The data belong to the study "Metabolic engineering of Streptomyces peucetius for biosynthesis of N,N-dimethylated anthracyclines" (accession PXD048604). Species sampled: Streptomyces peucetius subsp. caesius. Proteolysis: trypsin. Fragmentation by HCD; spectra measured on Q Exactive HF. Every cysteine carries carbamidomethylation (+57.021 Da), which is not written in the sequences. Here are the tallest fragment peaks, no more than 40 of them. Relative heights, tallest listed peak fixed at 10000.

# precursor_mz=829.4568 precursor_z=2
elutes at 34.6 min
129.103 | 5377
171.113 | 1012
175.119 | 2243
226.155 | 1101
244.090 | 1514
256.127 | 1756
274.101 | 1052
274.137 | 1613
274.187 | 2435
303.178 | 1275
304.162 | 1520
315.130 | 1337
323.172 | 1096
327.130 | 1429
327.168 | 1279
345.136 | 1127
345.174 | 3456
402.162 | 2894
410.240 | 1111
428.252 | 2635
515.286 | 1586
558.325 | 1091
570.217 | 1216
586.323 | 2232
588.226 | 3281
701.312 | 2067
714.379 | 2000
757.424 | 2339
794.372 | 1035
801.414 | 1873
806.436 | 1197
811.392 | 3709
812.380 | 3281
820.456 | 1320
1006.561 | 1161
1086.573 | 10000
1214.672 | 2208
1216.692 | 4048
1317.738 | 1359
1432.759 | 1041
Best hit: KPDTPLTVTVAGTTTR
Confidence in the match: highly likely
Formula: C71H124N20O25
Mass error: -3.4 ppm
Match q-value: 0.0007
Protein: uroporphyrinogen-III C-methyltransferase (OGH68_20800, A0ABY6I9I9)
Protein positions: 202-217
Species: Streptomyces peucetius
Observed mass: 1656.899 Da
Stretches of unproven order: K1-P2, P5-L6, T7-V8, T9-T15
Labelled peaks: y1 +R (175.12), y8 (806.44), y10 +TV (1006.56), y12 +PL (1216.69), y13 +T (1317.74), y14 +D (1432.76), b2 +KP (226.16), b3-H2O (323.17), parent-H2O++ (820.46)